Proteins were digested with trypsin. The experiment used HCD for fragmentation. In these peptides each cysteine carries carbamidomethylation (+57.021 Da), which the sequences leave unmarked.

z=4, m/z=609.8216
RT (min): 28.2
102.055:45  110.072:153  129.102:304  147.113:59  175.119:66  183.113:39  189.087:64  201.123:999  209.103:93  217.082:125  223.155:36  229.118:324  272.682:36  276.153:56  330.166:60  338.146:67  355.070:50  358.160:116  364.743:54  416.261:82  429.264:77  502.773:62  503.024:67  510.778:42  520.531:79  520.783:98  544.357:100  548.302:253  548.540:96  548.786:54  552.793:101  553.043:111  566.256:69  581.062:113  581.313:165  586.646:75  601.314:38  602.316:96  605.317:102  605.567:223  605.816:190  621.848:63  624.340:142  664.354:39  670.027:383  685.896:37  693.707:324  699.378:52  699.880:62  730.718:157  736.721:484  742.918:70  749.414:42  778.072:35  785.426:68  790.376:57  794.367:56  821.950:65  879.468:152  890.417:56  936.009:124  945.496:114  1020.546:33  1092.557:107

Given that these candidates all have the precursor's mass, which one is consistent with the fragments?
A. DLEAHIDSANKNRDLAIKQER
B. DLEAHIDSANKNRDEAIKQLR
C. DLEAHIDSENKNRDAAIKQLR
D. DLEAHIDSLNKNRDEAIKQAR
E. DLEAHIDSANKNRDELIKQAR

Answer: B

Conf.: firm, 99%
Assigned peaks: 175.12 y(1); 416.26 y(3); 544.36 y(4); 272.68 y(4)++; 364.74 y(6)++; 429.26 y(7)++; 621.85 y(10)++; 685.90 y(11)++; 742.92 y(12)++; 821.95 y(14)++; 548.30 y(14)+++; 879.47 y(15)++; 586.65 y(15)+++; 936.01 y(16)++; 624.34 y(16)+++; 670.03 y(17)+++; 693.71 y(18)+++; 520.53 y(18)++++; 736.72 y(19)+++; 552.79 y(19)++++; 581.06 y(20)++++; 229.12 b(2); 358.16 b(3); 566.26 b(5); 794.37 b(7); 790.38 b(14)++; 890.42 b(16)++; 201.12 a(2); 330.17 a(3); 605.32 prec-H2O++++; 605.57 prec-NH3++++; 209.10 internal-AH; 338.15 internal-EAH; 102.06 E immonium; 110.07 H immonium; 520.78 y(18)++++ isotope; 553.04 y(19)++++ isotope; 581.31 y(20)++++ isotope; 605.82 prec-NH3++++ isotope